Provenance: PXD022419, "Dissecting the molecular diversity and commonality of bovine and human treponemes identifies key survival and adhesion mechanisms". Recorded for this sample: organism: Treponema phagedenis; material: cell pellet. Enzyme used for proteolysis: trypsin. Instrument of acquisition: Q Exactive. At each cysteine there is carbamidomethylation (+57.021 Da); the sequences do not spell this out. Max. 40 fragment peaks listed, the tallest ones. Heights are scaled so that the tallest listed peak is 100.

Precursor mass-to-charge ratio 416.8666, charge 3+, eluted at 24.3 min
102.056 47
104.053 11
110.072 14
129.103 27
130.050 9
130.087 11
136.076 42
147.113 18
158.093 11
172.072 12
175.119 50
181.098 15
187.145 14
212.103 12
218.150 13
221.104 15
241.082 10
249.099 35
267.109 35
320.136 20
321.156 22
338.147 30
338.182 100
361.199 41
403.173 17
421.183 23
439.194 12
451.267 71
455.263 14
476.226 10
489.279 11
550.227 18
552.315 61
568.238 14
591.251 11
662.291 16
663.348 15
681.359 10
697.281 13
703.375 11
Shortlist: {"EHATEETLYR": "99%"}
Elemental formula: C53H81N15O20 | Explained intensity: 68% | Cleavages seen: 8 of 9 | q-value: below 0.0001 | Source protein: Signal peptidase I (lepB, A0A0B7GS14) | Neutral mass: 1247.578 Da
Peak identities: 175.119 (y1) | 338.182 (y2) | 451.267 (y3) | 552.315 (y4) | 681.359 (y5) | 267.109 (b2) | 338.147 (b3) | 439.194 (b4) | 568.238 (b5) | 697.281 (b6) | 158.093 (y1-NH3) | 321.156 (y2-NH3) | 663.348 (y5-H2O) | 249.099 (b2-H2O) | 320.136 (b3-H2O) | 421.183 (b4-H2O) | 550.227 (b5-H2O) | 102.056 (a1) | 110.072 (immonium H) | 136.076 (immonium Y)